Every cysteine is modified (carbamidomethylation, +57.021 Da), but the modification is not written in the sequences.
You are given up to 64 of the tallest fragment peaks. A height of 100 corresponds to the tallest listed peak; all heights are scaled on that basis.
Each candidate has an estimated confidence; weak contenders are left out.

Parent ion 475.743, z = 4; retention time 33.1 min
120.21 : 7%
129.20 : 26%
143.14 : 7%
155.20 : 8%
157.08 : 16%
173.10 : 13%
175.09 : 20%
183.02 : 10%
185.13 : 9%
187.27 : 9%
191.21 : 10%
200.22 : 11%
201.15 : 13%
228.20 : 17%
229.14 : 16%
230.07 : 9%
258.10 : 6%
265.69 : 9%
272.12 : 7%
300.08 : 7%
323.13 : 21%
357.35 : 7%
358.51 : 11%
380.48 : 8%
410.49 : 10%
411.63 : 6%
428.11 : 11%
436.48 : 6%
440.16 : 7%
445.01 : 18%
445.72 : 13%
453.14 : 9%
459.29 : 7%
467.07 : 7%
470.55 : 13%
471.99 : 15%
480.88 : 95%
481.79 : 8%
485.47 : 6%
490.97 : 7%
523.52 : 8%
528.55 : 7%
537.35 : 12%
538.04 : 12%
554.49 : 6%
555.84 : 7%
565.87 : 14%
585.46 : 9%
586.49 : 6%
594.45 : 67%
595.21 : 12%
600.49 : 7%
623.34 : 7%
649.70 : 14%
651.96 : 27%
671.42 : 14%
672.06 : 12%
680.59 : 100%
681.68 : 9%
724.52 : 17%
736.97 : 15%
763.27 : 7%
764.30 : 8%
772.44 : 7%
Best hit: GAVEALGDGGLAEDDRAKR
P(correct): 99%
PTMs: none; Theoretical neutral mass: 1898.9446 Da; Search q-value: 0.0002; Precursor neutral mass: 1898.943 Da; Order not fixed by the main ion series: G1-A2, A12-K18
Peak annotations: 680.59 = y13++; 480.88 = y8++; 594.45 = y11++; 651.96 = y12++; 129.20 = b2; 175.09 = y1; 228.20 = b3; 157.08 = y1-H2O; 736.97 = y14++; 565.87 = y10++; 537.35 = y9++; 428.11 = b5; 200.22 = a3; 772.44 = y15++

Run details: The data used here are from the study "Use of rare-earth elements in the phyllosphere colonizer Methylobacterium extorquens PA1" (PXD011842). Organism: Methylorubrum extorquens PA1. Recorded for this sample: strain: PA1; material: bacterial cells. Digestion of the proteins employed trypsin. Note that the data were acquired on Orbitrap Fusion with HCD fragmentation. Low-resolution MS/MS; allow 0.5 m/z on fragment masses.